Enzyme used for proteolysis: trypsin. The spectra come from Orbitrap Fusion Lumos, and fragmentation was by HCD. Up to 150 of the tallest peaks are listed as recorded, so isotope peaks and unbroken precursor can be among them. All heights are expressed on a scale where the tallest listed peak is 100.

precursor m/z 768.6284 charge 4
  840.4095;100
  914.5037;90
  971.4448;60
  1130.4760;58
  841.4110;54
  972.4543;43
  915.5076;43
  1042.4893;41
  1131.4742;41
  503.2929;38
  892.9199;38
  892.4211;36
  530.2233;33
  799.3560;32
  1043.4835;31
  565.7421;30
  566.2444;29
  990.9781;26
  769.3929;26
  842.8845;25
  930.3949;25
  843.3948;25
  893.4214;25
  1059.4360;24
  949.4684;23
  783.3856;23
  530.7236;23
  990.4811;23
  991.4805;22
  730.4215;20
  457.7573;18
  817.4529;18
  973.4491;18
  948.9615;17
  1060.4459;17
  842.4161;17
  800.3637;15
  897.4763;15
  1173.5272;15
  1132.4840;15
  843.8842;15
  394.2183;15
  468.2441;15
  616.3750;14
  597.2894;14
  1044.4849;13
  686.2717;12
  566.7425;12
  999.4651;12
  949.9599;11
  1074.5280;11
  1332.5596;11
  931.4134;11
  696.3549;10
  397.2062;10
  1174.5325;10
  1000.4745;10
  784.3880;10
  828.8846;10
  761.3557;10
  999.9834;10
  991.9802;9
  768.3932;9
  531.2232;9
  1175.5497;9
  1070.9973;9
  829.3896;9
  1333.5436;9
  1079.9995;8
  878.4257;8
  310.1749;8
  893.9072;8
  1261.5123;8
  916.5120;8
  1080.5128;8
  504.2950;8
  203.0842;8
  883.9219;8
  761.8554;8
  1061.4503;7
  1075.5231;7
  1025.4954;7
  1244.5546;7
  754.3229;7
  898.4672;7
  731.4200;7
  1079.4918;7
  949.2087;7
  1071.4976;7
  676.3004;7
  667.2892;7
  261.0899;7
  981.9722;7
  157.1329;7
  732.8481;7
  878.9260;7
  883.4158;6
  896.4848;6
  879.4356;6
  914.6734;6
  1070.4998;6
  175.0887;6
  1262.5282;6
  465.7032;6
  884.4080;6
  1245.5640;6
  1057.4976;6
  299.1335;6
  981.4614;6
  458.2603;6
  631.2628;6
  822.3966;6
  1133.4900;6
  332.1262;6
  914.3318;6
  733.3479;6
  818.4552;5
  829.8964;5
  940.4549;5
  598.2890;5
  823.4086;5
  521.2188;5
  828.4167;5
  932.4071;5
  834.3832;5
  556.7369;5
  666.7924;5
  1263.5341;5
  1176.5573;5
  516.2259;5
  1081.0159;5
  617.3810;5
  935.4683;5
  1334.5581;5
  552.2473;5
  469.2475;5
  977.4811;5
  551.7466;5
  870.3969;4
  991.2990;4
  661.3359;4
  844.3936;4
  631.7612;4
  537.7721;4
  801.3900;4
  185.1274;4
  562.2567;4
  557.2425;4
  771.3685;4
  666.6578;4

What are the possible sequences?
  KAGHPFM[Oxidation]WNEHLGYVLTC[Carbamidomethyl]PSNLGTGLR	almost certain

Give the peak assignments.
m/z 299.1335: internal-PSN
m/z 394.2183: b4
m/z 457.7573: y9^2
m/z 458.2603: y9^2 iso1
m/z 503.2929: y5
m/z 504.2950: y5 iso1
m/z 537.7721: y10^2
m/z 562.2567: b14^3
m/z 616.3750: y6
m/z 617.3810: y6 iso1
m/z 666.6578: b17^3
m/z 667.2892: b11-H2O^2
m/z 676.3004: b11^2
m/z 730.4215: y7
m/z 731.4200: y7 iso1
m/z 732.8481: b12^2
m/z 733.3479: b12^2 iso1
m/z 761.3557: b13^2
m/z 761.8554: b13^2 iso1
m/z 817.4529: y8
m/z 818.4552: y8 iso1
m/z 834.3832: b14-NH3^2
m/z 842.8845: b14^2
m/z 883.4158: b15-H2O^2
m/z 883.9219: b15-NH3^2
m/z 892.4211: b15^2
m/z 892.9199: b15^2 iso1
m/z 893.4214: b15^2 iso2
m/z 896.4848: y9-H2O
m/z 897.4763: y9-NH3
m/z 914.5037: y9
m/z 915.5076: y9 iso1
m/z 916.5120: y9 iso2
m/z 940.4549: b16-NH3^2
m/z 948.9615: b16^2
m/z 949.4684: b16^2 iso1
m/z 971.4448: b8
m/z 972.4543: b8 iso1
m/z 973.4491: b8 iso2
m/z 990.4811: b17-H2O^2
m/z 990.9781: b17-H2O^2 iso1
m/z 991.4805: b17-H2O^2 iso2
m/z 991.9802: b17-H2O^2 iso3
m/z 1057.4976: y10-NH3
m/z 1070.4998: b18-H2O^2
m/z 1070.9973: b18-H2O^2 iso1
m/z 1071.4976: b18-H2O^2 iso2
m/z 1074.5280: y10
m/z 1075.5231: y10 iso1
m/z 1079.4918: b18^2
m/z 1079.9995: b18^2 iso1
Probably co-isolated: ASSHSTDLMEAMAMGSVEASYK (3+), giving y2 310.1749, y3 397.2062, y4 468.2441, y5 597.2894, b7 686.2717, y6 696.3549, y7 783.3856, b8 799.3560, y8 840.4095, b9 930.3949, y10 1042.4893, b10 1059.4360, b11 1130.4760, y11 1173.5272, y12 1244.5546, b12 1261.5123, b13 1332.5596